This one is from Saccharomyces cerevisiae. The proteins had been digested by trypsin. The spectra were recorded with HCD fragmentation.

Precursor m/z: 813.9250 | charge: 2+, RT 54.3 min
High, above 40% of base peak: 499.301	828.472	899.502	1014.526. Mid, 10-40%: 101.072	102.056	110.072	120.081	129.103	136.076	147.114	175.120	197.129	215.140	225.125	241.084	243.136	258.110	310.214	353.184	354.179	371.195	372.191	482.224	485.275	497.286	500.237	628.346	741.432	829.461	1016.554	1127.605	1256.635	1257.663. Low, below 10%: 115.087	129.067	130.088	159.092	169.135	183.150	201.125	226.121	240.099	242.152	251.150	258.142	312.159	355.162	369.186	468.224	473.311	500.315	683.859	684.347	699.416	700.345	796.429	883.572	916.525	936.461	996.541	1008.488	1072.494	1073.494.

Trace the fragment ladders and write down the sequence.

For the precursor at m/z 813.9250 in charge state 2+, the neutral mass is 1625.835 Da.

Beginning at water plus a proton (19.018), read the y ions from the C-terminus:
y1 175.120: +156.102 = R
y? 499.301: +324.181 = residues not identified by this step
y? 628.346: +129.045 = E
y? 741.432: +113.086 = L/I
y? 828.472: +87.040 = S
y? 899.502: +71.030 = A
y? 1014.526: +115.024 = D
y? 1127.605: +113.079 = L/I
Last y ion to MH+: 499.24 = residues not identified by this step

Beginning at a proton (1.007), read the b ions from the N-terminus:
b2 243.136: +242.129 = possibly E + L/I, or K + N (order not shown)
b3 371.195: +128.059 = Q
b4 500.237: +129.042 = E

What the steps support is [242.129 Da]QELDASLE[324.181 Da]R; they leave the rest open. L stands for leucine or isoleucine, which have the same mass.

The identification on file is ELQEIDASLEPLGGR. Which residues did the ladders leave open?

242.129 Da is EL, whose residues add up to 242.127.
324.181 Da is PLGG, whose residues add up to 324.180.
Calculated mass 1625.826 Da; observed 1625.835 Da.

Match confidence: 99%
Ions assigned: y1 = 175.12 | y5 = 499.30 | y6 = 628.35 | y7 = 741.43 | y8 = 828.47 | y9 = 899.50 | y10 = 1014.53 | y11 = 1127.61 | b2 = 243.14 | b3 = 371.20 | b4 = 500.24 | y13-H2O(2+) = 683.86 | y13-NH3(2+) = 684.35 | b2-H2O = 225.13 | b3-H2O = 353.18 | b4-H2O = 482.22 | a1 = 102.06 | a2 = 215.14 | internal SL = 201.13 | internal QE-H2O = 240.10 | internal LQ = 242.15 | internal QE = 258.11 | Imm-Q = 101.07